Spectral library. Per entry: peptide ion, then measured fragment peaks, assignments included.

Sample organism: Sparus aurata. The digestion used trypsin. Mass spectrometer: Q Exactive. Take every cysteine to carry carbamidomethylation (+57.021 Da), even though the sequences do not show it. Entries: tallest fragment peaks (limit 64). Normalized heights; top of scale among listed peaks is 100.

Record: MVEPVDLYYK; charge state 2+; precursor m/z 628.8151
87.36	7	?
92.49	11	?
97.52	6	?
102.06	8	imm(E)
104.05	26	imm(M)
118.68	6	?
119.77	6	?
124.70	6	?
129.10	8	y1-18
133.25	5	?
136.08	13	imm(Y)
139.57	5	?
147.11	14	y1
158.10	28	?
181.10	11	?
196.56	7	?
201.12	7	?
203.12	100	a2
231.12	38	b2
241.96	6	?
272.17	7	?
283.05	8	?
310.18	15	y2
312.15	22	PVD internal
325.86	7	?
392.18	9	DLY internal
423.19	24	?
425.24	11	VEPV internal
442.26	9	?
473.24	11	y3
586.32	10	y4
701.35	14	y5
786.24	7	?
883.98	7	?
897.47	25	y7
920.83	8	?
1008.50	7	y8-18
1026.50	14	y8
ID confidence: 99%

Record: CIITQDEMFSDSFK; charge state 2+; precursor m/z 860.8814
120.08	6	imm(F)
133.04	10	a1
147.11	6	y1
158.62	4	?
161.04	5	?
163.83	4	?
164.19	4	?
169.13	5	?
171.60	4	?
180.04	5	?
181.00	4	?
183.11	6	?
190.05	19	?
201.11	9	?
205.34	4	?
229.10	4	?
246.13	100	a2
274.12	53	b2
288.57	4	?
293.48	5	?
319.10	11	?
357.14	4	?
381.21	8	y3
387.21	5	b3
392.18	4	?
411.81	4	?
432.18	7	?
432.20	11	?
442.26	6	?
450.52	5	?
488.25	7	b4
533.07	5	?
560.26	5	?
561.21	4	?
583.27	12	y5
647.29	9	?
730.34	6	y6
784.35	9	?
786.22	5	?
897.43	8	?
898.44	8	?
990.42	7	y8
1012.46	7	?
1014.46	5	?
1057.52	5	?
1105.45	12	y9
1125.55	12	?
1233.50	6	y10
1288.61	6	?
1289.61	7	?
1334.56	21	y11
1340.95	5	?
1447.65	12	y12
ID confidence: 99%

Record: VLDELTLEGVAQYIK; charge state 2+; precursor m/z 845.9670
120.08	74	?
129.10	41	y1-18
136.08	46	imm(Y)
159.09	53	?
185.16	59	a2
196.55	56	?
245.08	96	DE internal
284.36	40	?
320.98	41	?
328.19	57	b3
358.16	53	LDE internal
401.54	39	?
442.25	46	?
457.23	53	b4
551.32	81	y4
622.35	80	y5
722.90	40	?
732.81	38	?
778.45	100	y7
907.49	83	y8
917.74	44	?
1020.57	84	y9
1121.61	56	y10
1227.70	48	?
1281.43	45	?
1317.98	52	?
1336.78	49	?
ID confidence: 99%